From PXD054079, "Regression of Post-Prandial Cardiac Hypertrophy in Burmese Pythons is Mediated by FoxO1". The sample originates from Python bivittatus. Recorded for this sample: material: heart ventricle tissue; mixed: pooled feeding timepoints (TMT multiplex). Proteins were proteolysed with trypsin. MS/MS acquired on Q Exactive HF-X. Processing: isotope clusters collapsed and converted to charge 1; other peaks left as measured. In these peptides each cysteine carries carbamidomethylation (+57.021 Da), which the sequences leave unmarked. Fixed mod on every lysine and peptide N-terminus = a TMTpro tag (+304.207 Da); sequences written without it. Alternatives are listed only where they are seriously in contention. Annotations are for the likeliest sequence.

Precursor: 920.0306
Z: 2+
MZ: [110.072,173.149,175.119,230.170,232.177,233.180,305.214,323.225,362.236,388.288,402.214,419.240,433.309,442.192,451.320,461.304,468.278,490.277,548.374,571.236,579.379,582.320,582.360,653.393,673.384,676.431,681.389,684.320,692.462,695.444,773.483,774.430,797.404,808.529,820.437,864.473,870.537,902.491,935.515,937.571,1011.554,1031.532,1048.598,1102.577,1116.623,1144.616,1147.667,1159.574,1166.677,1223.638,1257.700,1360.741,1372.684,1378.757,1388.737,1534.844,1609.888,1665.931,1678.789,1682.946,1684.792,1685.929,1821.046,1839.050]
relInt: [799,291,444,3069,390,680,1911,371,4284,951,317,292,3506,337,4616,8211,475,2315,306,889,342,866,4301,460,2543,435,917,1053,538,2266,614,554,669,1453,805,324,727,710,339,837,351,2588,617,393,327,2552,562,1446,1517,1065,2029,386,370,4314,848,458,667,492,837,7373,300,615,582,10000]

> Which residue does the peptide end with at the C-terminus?
That is lysine (K).

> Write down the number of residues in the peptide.
Residue count: 11.

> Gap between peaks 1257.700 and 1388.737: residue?
The residue mass of methionine (M) is 131.040, which matches the gap of 131.037.

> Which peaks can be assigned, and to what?
  451.320 y1 +K
  582.360 y2 +M
  695.444 y3 +I
  808.529 y4 +L
  937.571 y5 +E
  1166.677 y7 +TQ
  1378.757 y9 +PD
  362.236 b1 +G
  461.304 b2 +V
  673.384 b4 +PD
  774.430 b5 +T
  902.491 b6 +Q
  1031.532 b7 +E
  1144.616 b8 +L
  1257.700 b9 +I
  1388.737 b10 +M
  1048.598 y6-NH3
  1360.741 y9-H2O
  433.309 a2
  1116.623 a8
  1839.050 parent
  442.192 int PDTQ
  571.236 int PDTQE
  684.320 int PDTQEL
  305.214 tag ion

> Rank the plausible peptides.
- GVPDTQELIMK [firm, 99%]

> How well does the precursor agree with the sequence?
Compared with the calculated m/z (920.0307), the error amounts to -0.1 ppm.

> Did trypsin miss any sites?
It has none.

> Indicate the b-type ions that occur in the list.
b1, b2, b4, b5, b6, b7, b8, b9 and b10.